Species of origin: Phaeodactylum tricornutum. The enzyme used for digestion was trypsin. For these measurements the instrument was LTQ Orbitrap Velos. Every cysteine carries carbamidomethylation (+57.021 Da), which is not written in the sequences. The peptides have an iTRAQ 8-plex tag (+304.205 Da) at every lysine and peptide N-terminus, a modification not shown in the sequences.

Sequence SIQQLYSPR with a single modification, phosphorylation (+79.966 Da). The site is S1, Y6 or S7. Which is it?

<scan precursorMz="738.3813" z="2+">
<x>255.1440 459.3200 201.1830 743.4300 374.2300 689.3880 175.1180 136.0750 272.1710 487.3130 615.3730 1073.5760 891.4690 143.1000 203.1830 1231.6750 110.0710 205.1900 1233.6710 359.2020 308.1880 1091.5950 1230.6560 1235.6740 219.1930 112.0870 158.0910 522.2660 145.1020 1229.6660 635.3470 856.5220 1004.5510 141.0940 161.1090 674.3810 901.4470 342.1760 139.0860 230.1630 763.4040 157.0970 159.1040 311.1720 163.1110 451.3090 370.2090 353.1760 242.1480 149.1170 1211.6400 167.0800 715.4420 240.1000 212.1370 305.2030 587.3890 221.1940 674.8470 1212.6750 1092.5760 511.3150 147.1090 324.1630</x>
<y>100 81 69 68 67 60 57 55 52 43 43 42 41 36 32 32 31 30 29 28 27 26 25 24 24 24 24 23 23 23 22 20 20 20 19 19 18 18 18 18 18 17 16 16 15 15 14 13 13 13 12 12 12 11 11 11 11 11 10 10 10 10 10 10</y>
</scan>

Fits S1, not Y6: y4 at 522.2660, y5 at 635.3470 and y7 at 891.4690. Placement on S1 fits y3 at 359.2020, y4 at 522.2660 and y7 at 891.4690; placement on S7 does not. S1 carries the modification: S(ph)IQQLYSPR.

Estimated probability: 99%
Fragment matches: imm. R-NH3 at 112.0870, imm. Y at 136.0750, y1-NH3 at 158.0910, y1 at 175.1180, y2-NH3 at 255.1440, y2 at 272.1710, y3-NH3 at 342.1760, y3 at 359.2020, int. IQQ at 370.2090, b2-H3PO4 at 487.3130, y4 at 522.2660, b3-H3PO4 at 615.3730, y5 at 635.3470, precursor-H3PO4^2 at 689.3880, b4-H3PO4 at 743.4300, y6 at 763.4040, b5-H3PO4 at 856.5220, y7 at 891.4690, y8 at 1004.5510